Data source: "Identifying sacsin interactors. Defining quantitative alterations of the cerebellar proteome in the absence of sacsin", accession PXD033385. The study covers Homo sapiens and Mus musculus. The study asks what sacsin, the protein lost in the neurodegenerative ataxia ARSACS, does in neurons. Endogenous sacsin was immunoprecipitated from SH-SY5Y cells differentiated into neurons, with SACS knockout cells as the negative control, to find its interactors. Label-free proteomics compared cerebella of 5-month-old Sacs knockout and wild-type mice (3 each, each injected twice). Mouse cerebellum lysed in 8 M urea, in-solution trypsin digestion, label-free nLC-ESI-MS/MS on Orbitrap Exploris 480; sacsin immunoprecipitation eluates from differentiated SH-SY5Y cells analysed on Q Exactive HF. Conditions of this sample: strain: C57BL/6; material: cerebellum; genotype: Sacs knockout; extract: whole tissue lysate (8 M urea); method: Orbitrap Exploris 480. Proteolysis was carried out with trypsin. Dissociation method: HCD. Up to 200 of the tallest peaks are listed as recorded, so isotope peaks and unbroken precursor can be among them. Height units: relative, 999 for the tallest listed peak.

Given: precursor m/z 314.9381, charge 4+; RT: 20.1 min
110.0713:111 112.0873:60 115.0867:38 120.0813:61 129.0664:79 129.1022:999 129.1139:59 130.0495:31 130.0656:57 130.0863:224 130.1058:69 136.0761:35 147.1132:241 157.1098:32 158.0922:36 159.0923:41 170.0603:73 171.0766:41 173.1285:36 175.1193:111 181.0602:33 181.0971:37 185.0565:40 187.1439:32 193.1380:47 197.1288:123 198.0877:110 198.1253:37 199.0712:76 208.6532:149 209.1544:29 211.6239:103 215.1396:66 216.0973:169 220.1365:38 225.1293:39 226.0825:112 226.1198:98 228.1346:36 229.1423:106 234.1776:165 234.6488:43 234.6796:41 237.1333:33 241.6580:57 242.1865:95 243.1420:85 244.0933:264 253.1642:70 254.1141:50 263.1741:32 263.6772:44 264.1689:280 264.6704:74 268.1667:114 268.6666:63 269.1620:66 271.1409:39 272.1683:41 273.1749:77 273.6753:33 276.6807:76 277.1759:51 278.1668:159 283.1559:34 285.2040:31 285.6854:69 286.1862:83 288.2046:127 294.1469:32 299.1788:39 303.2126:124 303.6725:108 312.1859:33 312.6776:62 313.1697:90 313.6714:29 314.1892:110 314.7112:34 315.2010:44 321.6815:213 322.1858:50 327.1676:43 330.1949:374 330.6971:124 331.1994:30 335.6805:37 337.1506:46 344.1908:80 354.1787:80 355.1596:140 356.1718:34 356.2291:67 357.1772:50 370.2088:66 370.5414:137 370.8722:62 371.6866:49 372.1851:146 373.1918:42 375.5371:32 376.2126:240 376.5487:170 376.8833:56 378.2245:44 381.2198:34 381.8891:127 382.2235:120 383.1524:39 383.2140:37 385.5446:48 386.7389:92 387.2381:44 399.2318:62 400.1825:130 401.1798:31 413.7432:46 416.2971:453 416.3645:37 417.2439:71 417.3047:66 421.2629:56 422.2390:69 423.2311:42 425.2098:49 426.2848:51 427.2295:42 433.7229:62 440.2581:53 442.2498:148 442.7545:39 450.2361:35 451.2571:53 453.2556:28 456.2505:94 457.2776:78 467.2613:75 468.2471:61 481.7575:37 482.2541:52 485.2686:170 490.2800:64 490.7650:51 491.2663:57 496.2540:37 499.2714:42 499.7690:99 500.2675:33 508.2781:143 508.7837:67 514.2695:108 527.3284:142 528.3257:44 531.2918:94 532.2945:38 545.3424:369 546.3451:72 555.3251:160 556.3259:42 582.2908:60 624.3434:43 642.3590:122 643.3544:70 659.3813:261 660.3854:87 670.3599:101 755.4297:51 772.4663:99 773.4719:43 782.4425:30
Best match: LKNELNELRK
Confidence in the match: 99%
Other contenders: n/a
Mods: none | Chemical formula: C54H97N17O17 | Calculated mass: 1255.7248 Da | Mass error: -1.2 ppm | Residues the ladder does not order: none
Assigned peaks: imm. R-NH3 112.0873, y1-H2O 129.1022, imm. R 129.1139, y1-NH3 130.0863, y1 147.1132, y3++ 208.6532, y3++ isotope 209.1544, b2 242.1865, b4++ 243.1420, y4-H2O++ 264.1689, y4-H2O++ isotope 264.6704, y4++ 273.1749, y4++ isotope 273.6753, y2-H2O 285.2040, y2-NH3 286.1862, y2 303.2126, y5-NH3++ 321.6815, y5-NH3++ isotope 322.1858, y5++ 330.1949, y5++ isotope 330.6971, y5++ 2nd isotope 331.1994, internal KNE-H2O 354.1787, b3 356.2291, internal NEL 357.1772, internal KNE 372.1851, internal KNE isotope 373.1918, y6-NH3++ 378.2245, y9+++ 381.8891, y9+++ isotope 382.2235, y6++ 386.7389, y6++ isotope 387.2381, internal ELR 399.2318, y3 416.2971, y3 isotope 417.3047, y7-H2O++ 442.2498, y7-H2O++ isotope 442.7545, y7++ 451.2571, a4 457.2776, b4-H2O 467.2613, b4-NH3 468.2471, b4 485.2686, y8-H2O++ 499.2714, y8-NH3++ 499.7690, y8-NH3++ isotope 500.2675, y8++ 508.2781, y8++ isotope 508.7837, y4-H2O 527.3284, y4 545.3424, y4 isotope 546.3451, y5-NH3 642.3590, y5 659.3813, y5 isotope 660.3854, y6-NH3 755.4297, y6 772.4663, y6 isotope 773.4719